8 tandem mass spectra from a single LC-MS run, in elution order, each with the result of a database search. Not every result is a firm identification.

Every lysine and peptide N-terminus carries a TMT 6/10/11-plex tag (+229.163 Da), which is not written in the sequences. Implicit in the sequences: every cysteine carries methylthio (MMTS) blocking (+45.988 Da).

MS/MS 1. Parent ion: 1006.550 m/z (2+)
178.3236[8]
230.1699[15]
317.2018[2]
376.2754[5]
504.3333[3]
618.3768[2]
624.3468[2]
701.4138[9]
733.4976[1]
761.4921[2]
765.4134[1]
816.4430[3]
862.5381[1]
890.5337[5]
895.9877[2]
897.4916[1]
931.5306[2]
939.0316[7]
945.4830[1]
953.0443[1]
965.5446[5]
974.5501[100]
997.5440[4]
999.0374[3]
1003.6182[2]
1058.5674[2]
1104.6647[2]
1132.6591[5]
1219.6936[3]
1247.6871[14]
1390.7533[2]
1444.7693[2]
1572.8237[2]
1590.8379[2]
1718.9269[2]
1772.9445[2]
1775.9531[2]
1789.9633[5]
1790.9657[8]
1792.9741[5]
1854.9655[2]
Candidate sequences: {"SSKELEDM(ox)NQK": 0.99}
Source protein: Troponin I, fast skeletal muscle (Tnni2, P13412); Neutral mass: 2011.085 Da; Order not shown by the fragments: S2-K3
Interpreted peaks:
178.3236[8] "unassigned"
230.1699[15] "tag ion"
317.2018[2] "b1"
376.2754[5] "y1"
504.3333[3] "y2"
618.3768[2] "y3"
624.3468[2] "b7²⁺"
701.4138[9] "y4-CH4SO"
733.4976[1] "a3"
761.4921[2] "b3"
765.4134[1] "y4"
816.4430[3] "y5-CH4SO"
862.5381[1] "a4"
890.5337[5] "b4"
895.9877[2] "unassigned"
897.4916[1] "unassigned"
931.5306[2] "unassigned"
939.0316[7] "unassigned"
945.4830[1] "y6-CH4SO"
953.0443[1] "unassigned"
965.5446[5] "unassigned"
974.5501[100] "parent-CH4SO²⁺"
997.5440[4] "parent-H2O²⁺"
999.0374[3] "unassigned"
1003.6182[2] "b5"
1058.5674[2] "y7-CH4SO"
1104.6647[2] "a6"
1132.6591[5] "b6"
1219.6936[3] "a7"
1247.6871[14] "b7"
1390.7533[2] "unassigned"
1444.7693[2] "b9-CH4SO"
1572.8237[2] "b10-CH4SO"
1590.8379[2] "unassigned"
1718.9269[2] "unassigned"
1772.9445[2] "unassigned"
1775.9531[2] "unassigned"
1789.9633[5] "unassigned"
1790.9657[8] "unassigned"
1792.9741[5] "unassigned"
1854.9655[2] "unassigned"

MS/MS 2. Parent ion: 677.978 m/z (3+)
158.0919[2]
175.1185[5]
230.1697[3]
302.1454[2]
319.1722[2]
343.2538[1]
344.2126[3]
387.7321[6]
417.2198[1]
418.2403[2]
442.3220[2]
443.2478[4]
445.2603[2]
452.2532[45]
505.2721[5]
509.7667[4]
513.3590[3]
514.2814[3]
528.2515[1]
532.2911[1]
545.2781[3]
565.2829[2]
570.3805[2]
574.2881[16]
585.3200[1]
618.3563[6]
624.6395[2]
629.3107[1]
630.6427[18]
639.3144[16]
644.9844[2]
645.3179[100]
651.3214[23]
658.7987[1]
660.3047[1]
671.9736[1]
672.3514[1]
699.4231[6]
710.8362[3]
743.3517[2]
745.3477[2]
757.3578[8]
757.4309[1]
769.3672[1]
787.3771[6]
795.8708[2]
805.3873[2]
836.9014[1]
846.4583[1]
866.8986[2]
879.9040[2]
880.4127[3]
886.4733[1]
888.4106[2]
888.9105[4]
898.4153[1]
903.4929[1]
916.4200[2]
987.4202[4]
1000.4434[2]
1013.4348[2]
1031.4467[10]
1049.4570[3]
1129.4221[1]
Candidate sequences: {"NTS(ph)ASDEDERLSVGSR": 0.55, "NTSAS(ph)DEDERLSVGSR": 0.40}
Neutral mass: 2030.912 Da
Interpreted peaks under the best match:
158.0919[2] "y1-NH3"
175.1185[5] "y1"
230.1697[3] "tag ion"
302.1454[2] "y3-NH3"
319.1722[2] "y3"
343.2538[1] "unassigned"
344.2126[3] "b1"
387.7321[6] "y7²⁺"
417.2198[1] "unassigned"
418.2403[2] "y4"
442.3220[2] "unassigned"
443.2478[4] "y8-H2O²⁺"
445.2603[2] "b2"
452.2532[45] "y8²⁺"
505.2721[5] "y5"
509.7667[4] "y9²⁺"
513.3590[3] "unassigned"
514.2814[3] "b3-H3PO4"
528.2515[1] "unassigned"
532.2911[1] "unassigned"
545.2781[3] "unassigned"
565.2829[2] "y10-H2O²⁺"
570.3805[2] "unassigned"
574.2881[16] "y10²⁺"
585.3200[1] "b4-H3PO4"
618.3563[6] "y6"
624.6395[2] "unassigned"
629.3107[1] "unassigned"
630.6427[18] "unassigned"
639.3144[16] "unassigned"
644.9844[2] "unassigned"
645.3179[100] "parent-H3PO4³⁺"
651.3214[23] "unassigned"
658.7987[1] "b10-H3PO4²⁺"
660.3047[1] "unassigned"
671.9736[1] "parent-H2O³⁺"
672.3514[1] "b5-H3PO4"
699.4231[6] "unassigned"
710.8362[3] "y13²⁺"
743.3517[2] "unassigned"
745.3477[2] "y14-H3PO4²⁺"
757.3578[8] "unassigned"
757.4309[1] "y7-NH3"
769.3672[1] "unassigned"
787.3771[6] "b6-H3PO4"
795.8708[2] "y15-H3PO4²⁺"
805.3873[2] "unassigned"
836.9014[1] "b14-H3PO4²⁺"
846.4583[1] "unassigned"
866.8986[2] "unassigned"
879.9040[2] "unassigned"
880.4127[3] "b15-H3PO4²⁺"
886.4733[1] "y8-NH3"
888.4106[2] "unassigned"
888.9105[4] "unassigned"
898.4153[1] "unassigned"
903.4929[1] "y8"
916.4200[2] "b7-H3PO4"
987.4202[4] "unassigned"
1000.4434[2] "unassigned"
1013.4348[2] "unassigned"
1031.4467[10] "b8-H3PO4"
1049.4570[3] "unassigned"
1129.4221[1] "b8"
Probable second peptide in the scan: LVAGEM(ox)GQNEPDQGGQR (3+), giving y4 417.2198, b2 442.3220, b3 513.3590, y5 545.2781, b4 570.3805, y6 660.3047, b5 699.4231, y7 757.3578, b6 846.4583, y9 1000.4434

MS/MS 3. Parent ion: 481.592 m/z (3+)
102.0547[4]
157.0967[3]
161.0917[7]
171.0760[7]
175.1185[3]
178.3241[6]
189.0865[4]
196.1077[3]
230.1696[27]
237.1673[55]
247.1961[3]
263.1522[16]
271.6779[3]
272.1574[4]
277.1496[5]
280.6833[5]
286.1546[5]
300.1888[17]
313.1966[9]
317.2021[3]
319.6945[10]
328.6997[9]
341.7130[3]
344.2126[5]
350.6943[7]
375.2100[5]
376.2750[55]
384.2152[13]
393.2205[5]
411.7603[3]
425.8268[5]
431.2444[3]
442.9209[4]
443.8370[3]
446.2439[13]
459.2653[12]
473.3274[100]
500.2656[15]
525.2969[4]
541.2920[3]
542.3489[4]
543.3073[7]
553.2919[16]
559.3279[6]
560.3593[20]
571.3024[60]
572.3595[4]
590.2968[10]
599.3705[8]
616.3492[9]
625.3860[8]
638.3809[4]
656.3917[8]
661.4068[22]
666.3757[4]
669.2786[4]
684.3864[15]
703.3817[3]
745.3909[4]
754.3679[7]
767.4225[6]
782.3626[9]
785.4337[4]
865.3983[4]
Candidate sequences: {"NSS(ph)AITSPK": 0.95}
Source protein: Calcium/calmodulin-dependent protein kinase type II subunit beta (Camk2b, P28652); Neutral mass: 1441.754 Da; Order not shown by the fragments: S3-A4
Interpreted peaks:
102.0547[4] "unassigned"
157.0967[3] "unassigned"
161.0917[7] "internal TS-CO"
171.0760[7] "internal TS-H2O"
175.1185[3] "unassigned"
178.3241[6] "unassigned"
189.0865[4] "internal TS"
196.1077[3] "unassigned"
230.1696[27] "tag ion"
237.1673[55] "y2²⁺"
247.1961[3] "unassigned"
263.1522[16] "unassigned"
271.6779[3] "y3-H2O²⁺"
272.1574[4] "unassigned"
277.1496[5] "unassigned"
280.6833[5] "y3²⁺"
286.1546[5] "unassigned"
300.1888[17] "unassigned"
313.1966[9] "unassigned"
317.2021[3] "unassigned"
319.6945[10] "unassigned"
328.6997[9] "unassigned"
341.7130[3] "unassigned"
344.2126[5] "b1"
350.6943[7] "unassigned"
375.2100[5] "unassigned"
376.2750[55] "y1"
384.2152[13] "unassigned"
393.2205[5] "unassigned"
411.7603[3] "unassigned"
425.8268[5] "unassigned"
431.2444[3] "b2"
442.9209[4] "unassigned"
443.8370[3] "unassigned"
446.2439[13] "unassigned"
459.2653[12] "unassigned"
473.3274[100] "y2"
500.2656[15] "b3-H3PO4"
525.2969[4] "unassigned"
541.2920[3] "unassigned"
542.3489[4] "y3-H2O"
543.3073[7] "unassigned"
553.2919[16] "unassigned"
559.3279[6] "unassigned"
560.3593[20] "y3"
571.3024[60] "b4-H3PO4"
572.3595[4] "unassigned"
590.2968[10] "unassigned"
599.3705[8] "unassigned"
616.3492[9] "unassigned"
625.3860[8] "unassigned"
638.3809[4] "unassigned"
656.3917[8] "unassigned"
661.4068[22] "y4"
666.3757[4] "unassigned"
669.2786[4] "b4"
684.3864[15] "b5-H3PO4"
703.3817[3] "unassigned"
745.3909[4] "unassigned"
754.3679[7] "a5"
767.4225[6] "unassigned"
782.3626[9] "b5"
785.4337[4] "b6-H3PO4"
865.3983[4] "b6-H2O"

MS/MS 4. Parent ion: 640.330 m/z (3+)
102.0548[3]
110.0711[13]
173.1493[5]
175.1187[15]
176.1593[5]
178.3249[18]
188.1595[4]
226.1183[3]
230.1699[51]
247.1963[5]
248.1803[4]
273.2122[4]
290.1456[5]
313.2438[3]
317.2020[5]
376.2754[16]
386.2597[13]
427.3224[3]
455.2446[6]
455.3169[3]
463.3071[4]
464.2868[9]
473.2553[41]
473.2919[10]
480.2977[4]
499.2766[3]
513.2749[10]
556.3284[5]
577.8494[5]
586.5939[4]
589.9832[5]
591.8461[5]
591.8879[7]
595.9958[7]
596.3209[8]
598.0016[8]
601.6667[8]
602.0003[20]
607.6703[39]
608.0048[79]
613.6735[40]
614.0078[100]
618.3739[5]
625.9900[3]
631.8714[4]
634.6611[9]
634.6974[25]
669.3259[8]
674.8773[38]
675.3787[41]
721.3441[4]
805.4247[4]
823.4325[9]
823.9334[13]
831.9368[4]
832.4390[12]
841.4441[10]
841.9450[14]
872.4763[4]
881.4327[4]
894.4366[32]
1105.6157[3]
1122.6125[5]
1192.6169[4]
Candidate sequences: {"SSS(ph)PKPQGCSK": 0.80, "SS(ph)SPKPQGCSK": 0.20}
Source protein: G patch domain-containing protein 8 (Gpatch8, A2A6A1); Neutral mass: 1917.968 Da
Interpreted peaks under the best match:
102.0548[3] "unassigned"
110.0711[13] "unassigned"
173.1493[5] "unassigned"
175.1187[15] "unassigned"
176.1593[5] "unassigned"
178.3249[18] "unassigned"
188.1595[4] "unassigned"
226.1183[3] "unassigned"
230.1699[51] "tag ion"
247.1963[5] "unassigned"
248.1803[4] "unassigned"
273.2122[4] "unassigned"
290.1456[5] "unassigned"
313.2438[3] "unassigned"
317.2020[5] "b1"
376.2754[16] "y1"
386.2597[13] "unassigned"
427.3224[3] "unassigned"
455.2446[6] "unassigned"
455.3169[3] "unassigned"
463.3071[4] "y2"
464.2868[9] "b5-H3PO4²⁺"
473.2553[41] "b3-H3PO4"
473.2919[10] "unassigned"
480.2977[4] "unassigned"
499.2766[3] "unassigned"
513.2749[10] "b5²⁺"
556.3284[5] "unassigned"
577.8494[5] "unassigned"
586.5939[4] "unassigned"
589.9832[5] "unassigned"
591.8461[5] "unassigned"
591.8879[7] "unassigned"
595.9958[7] "unassigned"
596.3209[8] "unassigned"
598.0016[8] "unassigned"
601.6667[8] "unassigned"
602.0003[20] "unassigned"
607.6703[39] "parent-H3PO4³⁺"
608.0048[79] "parent-H3PO4³⁺ 13C"
613.6735[40] "unassigned"
614.0078[100] "unassigned"
618.3739[5] "unassigned"
625.9900[3] "unassigned"
631.8714[4] "unassigned"
634.6611[9] "unassigned"
634.6974[25] "unassigned"
669.3259[8] "y4"
674.8773[38] "y8²⁺"
675.3787[41] "y8²⁺ 13C"
721.3441[4] "unassigned"
805.4247[4] "unassigned"
823.4325[9] "unassigned"
823.9334[13] "unassigned"
831.9368[4] "unassigned"
832.4390[12] "unassigned"
841.4441[10] "unassigned"
841.9450[14] "unassigned"
872.4763[4] "unassigned"
881.4327[4] "unassigned"
894.4366[32] "y6"
1105.6157[3] "unassigned"
1122.6125[5] "unassigned"
1192.6169[4] "unassigned"

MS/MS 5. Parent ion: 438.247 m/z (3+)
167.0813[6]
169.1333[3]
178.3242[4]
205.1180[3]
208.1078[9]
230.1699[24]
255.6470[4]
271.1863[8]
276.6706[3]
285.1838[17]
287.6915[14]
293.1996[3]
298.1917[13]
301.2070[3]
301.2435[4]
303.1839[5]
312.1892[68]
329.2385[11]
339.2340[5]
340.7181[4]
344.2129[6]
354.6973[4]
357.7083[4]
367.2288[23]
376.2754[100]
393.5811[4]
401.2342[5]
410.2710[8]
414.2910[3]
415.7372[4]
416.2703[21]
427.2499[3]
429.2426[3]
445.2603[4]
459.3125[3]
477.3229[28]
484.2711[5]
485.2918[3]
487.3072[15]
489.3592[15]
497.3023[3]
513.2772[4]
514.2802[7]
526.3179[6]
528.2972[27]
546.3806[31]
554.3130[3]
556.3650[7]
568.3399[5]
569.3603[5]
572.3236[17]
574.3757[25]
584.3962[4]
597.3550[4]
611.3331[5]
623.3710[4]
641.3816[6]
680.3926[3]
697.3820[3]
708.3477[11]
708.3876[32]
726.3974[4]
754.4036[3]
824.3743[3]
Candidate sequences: {"VSSS(ph)PGIK": 0.65, "VSS(ph)SPGIK": 0.25}
Source protein: ETS-related transcription factor Elf-1 (Elf1, Q60775); Neutral mass: 1311.719 Da
Interpreted peaks under the best match:
167.0813[6] "unassigned"
169.1333[3] "unassigned"
178.3242[4] "unassigned"
205.1180[3] "unassigned"
208.1078[9] "unassigned"
230.1699[24] "tag ion"
255.6470[4] "unassigned"
271.1863[8] "unassigned"
276.6706[3] "unassigned"
285.1838[17] "unassigned"
287.6915[14] "unassigned"
293.1996[3] "unassigned"
298.1917[13] "unassigned"
301.2070[3] "unassigned"
301.2435[4] "a1"
303.1839[5] "unassigned"
312.1892[68] "unassigned"
329.2385[11] "b1"
339.2340[5] "unassigned"
340.7181[4] "unassigned"
344.2129[6] "unassigned"
354.6973[4] "unassigned"
357.7083[4] "unassigned"
367.2288[23] "unassigned"
376.2754[100] "y1"
393.5811[4] "unassigned"
401.2342[5] "unassigned"
410.2710[8] "unassigned"
414.2910[3] "unassigned"
415.7372[4] "unassigned"
416.2703[21] "b2"
427.2499[3] "unassigned"
429.2426[3] "unassigned"
445.2603[4] "unassigned"
459.3125[3] "unassigned"
477.3229[28] "unassigned"
484.2711[5] "unassigned"
485.2918[3] "b3-H2O"
487.3072[15] "unassigned"
489.3592[15] "y2"
497.3023[3] "unassigned"
513.2772[4] "unassigned"
514.2802[7] "unassigned"
526.3179[6] "unassigned"
528.2972[27] "unassigned"
546.3806[31] "y3"
554.3130[3] "unassigned"
556.3650[7] "unassigned"
568.3399[5] "unassigned"
569.3603[5] "unassigned"
572.3236[17] "b4-H3PO4"
574.3757[25] "unassigned"
584.3962[4] "unassigned"
597.3550[4] "unassigned"
611.3331[5] "unassigned"
623.3710[4] "unassigned"
641.3816[6] "unassigned"
680.3926[3] "unassigned"
697.3820[3] "unassigned"
708.3477[11] "unassigned"
708.3876[32] "unassigned"
726.3974[4] "b6-H3PO4"
754.4036[3] "unassigned"
824.3743[3] "b6"

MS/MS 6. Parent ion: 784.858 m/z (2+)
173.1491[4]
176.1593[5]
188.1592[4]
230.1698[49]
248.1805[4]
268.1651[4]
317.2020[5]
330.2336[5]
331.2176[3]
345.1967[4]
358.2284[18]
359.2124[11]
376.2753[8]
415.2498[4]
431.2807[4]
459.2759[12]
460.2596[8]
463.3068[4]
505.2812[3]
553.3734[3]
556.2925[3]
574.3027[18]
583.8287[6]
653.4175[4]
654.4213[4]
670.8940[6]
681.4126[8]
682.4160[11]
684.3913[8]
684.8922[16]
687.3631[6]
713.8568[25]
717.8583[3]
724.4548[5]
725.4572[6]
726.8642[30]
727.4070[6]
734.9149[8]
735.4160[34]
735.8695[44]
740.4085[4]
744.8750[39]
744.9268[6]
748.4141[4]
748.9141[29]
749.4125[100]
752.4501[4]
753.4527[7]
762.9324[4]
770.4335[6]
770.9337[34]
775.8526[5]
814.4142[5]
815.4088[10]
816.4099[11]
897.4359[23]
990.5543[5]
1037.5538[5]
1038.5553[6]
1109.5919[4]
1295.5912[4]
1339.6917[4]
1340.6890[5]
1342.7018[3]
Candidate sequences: {"SSTS(ph)PCSTSK": 0.90}
Source protein: Nuclear receptor corepressor 1 (Ncor1, Q60974); Neutral mass: 1567.701 Da; Order not shown by the fragments: S2-T3, P5-T8
Interpreted peaks:
173.1491[4] "unassigned"
176.1593[5] "unassigned"
188.1592[4] "unassigned"
230.1698[49] "tag ion"
248.1805[4] "unassigned"
268.1651[4] "unassigned"
317.2020[5] "b1"
330.2336[5] "unassigned"
331.2176[3] "unassigned"
345.1967[4] "unassigned"
358.2284[18] "unassigned"
359.2124[11] "unassigned"
376.2753[8] "y1"
415.2498[4] "unassigned"
431.2807[4] "unassigned"
459.2759[12] "unassigned"
460.2596[8] "unassigned"
463.3068[4] "y2"
505.2812[3] "b3"
553.3734[3] "unassigned"
556.2925[3] "unassigned"
574.3027[18] "b4-H3PO4"
583.8287[6] "unassigned"
653.4175[4] "unassigned"
654.4213[4] "unassigned"
670.8940[6] "unassigned"
681.4126[8] "unassigned"
682.4160[11] "unassigned"
684.3913[8] "unassigned"
684.8922[16] "unassigned"
687.3631[6] "unassigned"
713.8568[25] "unassigned"
717.8583[3] "unassigned"
724.4548[5] "unassigned"
725.4572[6] "unassigned"
726.8642[30] "unassigned"
727.4070[6] "unassigned"
734.9149[8] "unassigned"
735.4160[34] "unassigned"
735.8695[44] "parent-H3PO4²⁺"
740.4085[4] "unassigned"
744.8750[39] "unassigned"
744.9268[6] "unassigned"
748.4141[4] "unassigned"
748.9141[29] "unassigned"
749.4125[100] "unassigned"
752.4501[4] "unassigned"
753.4527[7] "unassigned"
762.9324[4] "unassigned"
770.4335[6] "unassigned"
770.9337[34] "unassigned"
775.8526[5] "parent-H2O²⁺"
814.4142[5] "unassigned"
815.4088[10] "unassigned"
816.4099[11] "unassigned"
897.4359[23] "y6"
990.5543[5] "unassigned"
1037.5538[5] "unassigned"
1038.5553[6] "unassigned"
1109.5919[4] "unassigned"
1295.5912[4] "unassigned"
1339.6917[4] "unassigned"
1340.6890[5] "unassigned"
1342.7018[3] "unassigned"

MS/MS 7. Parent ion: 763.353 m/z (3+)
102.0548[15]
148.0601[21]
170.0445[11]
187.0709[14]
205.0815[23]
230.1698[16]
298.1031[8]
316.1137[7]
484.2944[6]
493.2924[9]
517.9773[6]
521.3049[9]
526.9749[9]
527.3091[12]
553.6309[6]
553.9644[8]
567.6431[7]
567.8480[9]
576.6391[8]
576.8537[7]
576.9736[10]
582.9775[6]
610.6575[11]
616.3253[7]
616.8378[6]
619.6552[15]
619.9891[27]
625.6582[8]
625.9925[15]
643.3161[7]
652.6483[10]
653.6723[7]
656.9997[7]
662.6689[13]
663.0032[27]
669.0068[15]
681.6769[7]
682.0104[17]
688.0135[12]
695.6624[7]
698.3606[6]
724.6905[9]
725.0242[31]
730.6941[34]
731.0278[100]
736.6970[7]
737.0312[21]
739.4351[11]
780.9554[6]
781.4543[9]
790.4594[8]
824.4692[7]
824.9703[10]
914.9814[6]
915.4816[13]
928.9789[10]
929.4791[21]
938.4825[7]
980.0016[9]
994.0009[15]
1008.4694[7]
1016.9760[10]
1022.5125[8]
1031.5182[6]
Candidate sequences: {"RQS(ph)KGHLTETCEEGE": 0.70, "RQSKGHLT(ph)ETCEEGE": 0.20}
Source protein: Testis development-related protein (Tdrp, Q8C5P7); Neutral mass: 2287.037 Da
Interpreted peaks under the best match:
102.0548[15] "imm E"
148.0601[21] "y1"
170.0445[11] "unassigned"
187.0709[14] "y2-H2O"
205.0815[23] "y2"
230.1698[16] "tag ion"
298.1031[8] "unassigned"
316.1137[7] "y3-H2O"
484.2944[6] "unassigned"
493.2924[9] "unassigned"
517.9773[6] "unassigned"
521.3049[9] "unassigned"
526.9749[9] "unassigned"
527.3091[12] "unassigned"
553.6309[6] "unassigned"
553.9644[8] "unassigned"
567.6431[7] "unassigned"
567.8480[9] "b6-H3PO4²⁺"
576.6391[8] "unassigned"
576.8537[7] "unassigned"
576.9736[10] "unassigned"
582.9775[6] "unassigned"
610.6575[11] "unassigned"
616.3253[7] "unassigned"
616.8378[6] "b6²⁺"
619.6552[15] "unassigned"
619.9891[27] "unassigned"
625.6582[8] "unassigned"
625.9925[15] "unassigned"
643.3161[7] "unassigned"
652.6483[10] "unassigned"
653.6723[7] "unassigned"
656.9997[7] "unassigned"
662.6689[13] "unassigned"
663.0032[27] "unassigned"
669.0068[15] "unassigned"
681.6769[7] "unassigned"
682.0104[17] "unassigned"
688.0135[12] "unassigned"
695.6624[7] "unassigned"
698.3606[6] "unassigned"
724.6905[9] "unassigned"
725.0242[31] "unassigned"
730.6941[34] "parent-H3PO4³⁺"
731.0278[100] "unassigned"
736.6970[7] "unassigned"
737.0312[21] "unassigned"
739.4351[11] "b9-H3PO4²⁺"
780.9554[6] "unassigned"
781.4543[9] "unassigned"
790.4594[8] "unassigned"
824.4692[7] "unassigned"
824.9703[10] "unassigned"
914.9814[6] "unassigned"
915.4816[13] "unassigned"
928.9789[10] "b12-H3PO4²⁺"
929.4791[21] "b12-H3PO4²⁺ 13C"
938.4825[7] "unassigned"
980.0016[9] "unassigned"
994.0009[15] "unassigned"
1008.4694[7] "unassigned"
1016.9760[10] "unassigned"
1022.5125[8] "unassigned"
1031.5182[6] "unassigned"

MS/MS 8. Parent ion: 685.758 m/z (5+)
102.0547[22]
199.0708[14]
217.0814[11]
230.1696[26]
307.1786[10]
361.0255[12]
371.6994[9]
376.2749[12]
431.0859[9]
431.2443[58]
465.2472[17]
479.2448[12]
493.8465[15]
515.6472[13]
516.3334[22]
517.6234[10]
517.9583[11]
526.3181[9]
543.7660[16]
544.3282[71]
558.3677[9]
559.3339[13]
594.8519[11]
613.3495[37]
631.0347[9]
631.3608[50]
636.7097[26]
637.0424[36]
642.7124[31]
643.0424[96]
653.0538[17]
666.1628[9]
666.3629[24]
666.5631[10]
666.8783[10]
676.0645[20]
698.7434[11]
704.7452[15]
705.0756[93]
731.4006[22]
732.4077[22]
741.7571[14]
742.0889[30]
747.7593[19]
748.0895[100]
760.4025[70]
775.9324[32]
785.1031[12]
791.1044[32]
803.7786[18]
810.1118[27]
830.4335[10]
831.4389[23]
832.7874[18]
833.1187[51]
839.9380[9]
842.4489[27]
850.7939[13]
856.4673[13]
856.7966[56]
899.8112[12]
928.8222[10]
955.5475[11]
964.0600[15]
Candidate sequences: {"GGSISEAS(ph)GEESVPLGDRGSQEKPRK": 0.65, "GGSISEASGEES(ph)VPLGDRGSQEKPRK": 0.15, "GGSISEASGEESVPLGDRGS(ph)QEKPRK": 0.10}
Source protein: Junctional sarcoplasmic reticulum protein 1 (Jsrp1, Q3MI48); Neutral mass: 3423.754 Da
Interpreted peaks under the best match:
102.0547[22] "imm E"
199.0708[14] "unassigned"
217.0814[11] "unassigned"
230.1696[26] "tag ion"
307.1786[10] "unassigned"
361.0255[12] "unassigned"
371.6994[9] "unassigned"
376.2749[12] "y1"
431.0859[9] "unassigned"
431.2443[58] "b3"
465.2472[17] "unassigned"
479.2448[12] "unassigned"
493.8465[15] "y4²⁺"
515.6472[13] "unassigned"
516.3334[22] "a4"
517.6234[10] "unassigned"
517.9583[11] "unassigned"
526.3181[9] "b4-H2O"
543.7660[16] "unassigned"
544.3282[71] "b4"
558.3677[9] "y5²⁺"
559.3339[13] "unassigned"
594.8519[11] "unassigned"
613.3495[37] "b5-H2O"
631.0347[9] "unassigned"
631.3608[50] "b5"
636.7097[26] "unassigned"
637.0424[36] "unassigned"
642.7124[31] "y13³⁺"
643.0424[96] "unassigned"
653.0538[17] "unassigned"
666.1628[9] "parent-H3PO4⁵⁺"
666.3629[24] "parent-H3PO4⁵⁺ 13C"
666.5631[10] "parent-H3PO4⁵⁺ 13C2"
666.8783[10] "unassigned"
676.0645[20] "unassigned"
698.7434[11] "unassigned"
704.7452[15] "y15³⁺"
705.0756[93] "unassigned"
731.4006[22] "unassigned"
732.4077[22] "a6"
741.7571[14] "unassigned"
742.0889[30] "unassigned"
747.7593[19] "y16³⁺"
748.0895[100] "unassigned"
760.4025[70] "b6"
775.9324[32] "unassigned"
785.1031[12] "unassigned"
791.1044[32] "unassigned"
803.7786[18] "unassigned"
810.1118[27] "unassigned"
830.4335[10] "unassigned"
831.4389[23] "b7"
832.7874[18] "unassigned"
833.1187[51] "unassigned"
839.9380[9] "unassigned"
842.4489[27] "unassigned"
850.7939[13] "unassigned"
856.4673[13] "unassigned"
856.7966[56] "unassigned"
899.8112[12] "unassigned"
928.8222[10] "unassigned"
955.5475[11] "unassigned"
964.0600[15] "unassigned"

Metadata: This sample is of Mus musculus origin. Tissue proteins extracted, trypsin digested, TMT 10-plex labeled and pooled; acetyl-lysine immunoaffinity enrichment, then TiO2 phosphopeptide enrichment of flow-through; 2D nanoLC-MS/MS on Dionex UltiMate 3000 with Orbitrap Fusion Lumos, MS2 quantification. Proteolysis was carried out with trypsin. MS used: Orbitrap Fusion Lumos.